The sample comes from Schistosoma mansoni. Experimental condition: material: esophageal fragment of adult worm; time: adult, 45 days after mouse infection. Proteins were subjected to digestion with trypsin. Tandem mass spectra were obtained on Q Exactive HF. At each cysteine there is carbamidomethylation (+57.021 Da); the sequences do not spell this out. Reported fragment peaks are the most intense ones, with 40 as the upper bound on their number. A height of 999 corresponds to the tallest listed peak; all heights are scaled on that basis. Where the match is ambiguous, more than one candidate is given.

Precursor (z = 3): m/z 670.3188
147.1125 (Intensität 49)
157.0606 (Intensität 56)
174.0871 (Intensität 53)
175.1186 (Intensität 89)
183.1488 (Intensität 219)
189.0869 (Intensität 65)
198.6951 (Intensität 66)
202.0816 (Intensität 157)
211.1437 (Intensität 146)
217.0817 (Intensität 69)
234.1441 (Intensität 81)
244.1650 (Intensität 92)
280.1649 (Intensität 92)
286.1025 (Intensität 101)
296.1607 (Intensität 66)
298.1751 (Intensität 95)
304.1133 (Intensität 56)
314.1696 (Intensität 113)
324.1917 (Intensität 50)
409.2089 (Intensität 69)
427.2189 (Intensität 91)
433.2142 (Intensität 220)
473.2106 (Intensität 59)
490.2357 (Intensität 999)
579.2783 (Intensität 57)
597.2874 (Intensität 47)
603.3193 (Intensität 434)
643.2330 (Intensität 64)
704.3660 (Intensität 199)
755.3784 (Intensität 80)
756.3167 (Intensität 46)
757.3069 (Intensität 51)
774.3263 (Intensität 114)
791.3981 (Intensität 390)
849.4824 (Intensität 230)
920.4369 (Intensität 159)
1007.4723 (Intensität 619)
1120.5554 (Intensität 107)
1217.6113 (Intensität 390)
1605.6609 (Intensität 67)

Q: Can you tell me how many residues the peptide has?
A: 20 amino acid residues.

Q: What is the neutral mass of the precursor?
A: The neutral mass is 2007.935 Da, from (m/z − 1.00728) × 3.

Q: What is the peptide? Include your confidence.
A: NSSSESSIPLSESTIGGSNR
Estimated confidence: 0.99

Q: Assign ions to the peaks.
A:
175.1186	y_1
433.2142	y_4
490.2357	y_5
603.3193	y_6
704.3660	y_7
791.3981	y_8
920.4369	y_9
1007.4723	y_10
1120.5554	y_11
1217.6113	y_12
202.0816	b_2
473.2106	y_5-17
774.3263	b_8-18
174.0871	a_2
183.1488	IP-28 internal
189.0869	ST internal
211.1437	IP internal
217.0817	SE internal
280.1649	SIP-18 internal
286.1025	SSE-18 internal
298.1751	SIP internal
304.1133	SSE internal
427.2189	PLSE internal

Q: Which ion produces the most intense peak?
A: m/z 490.2357 is labelled y_5, which refers to the last 5 residues (GGSNR), charge 1+.

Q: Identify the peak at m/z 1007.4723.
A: The signal at m/z 1007.4723 is annotated y_10: the last 10 residues (SESTIGGSNR), charge 1+.

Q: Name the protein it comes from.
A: Putative heat shock protein (G4V8X9), residues 45 to 64.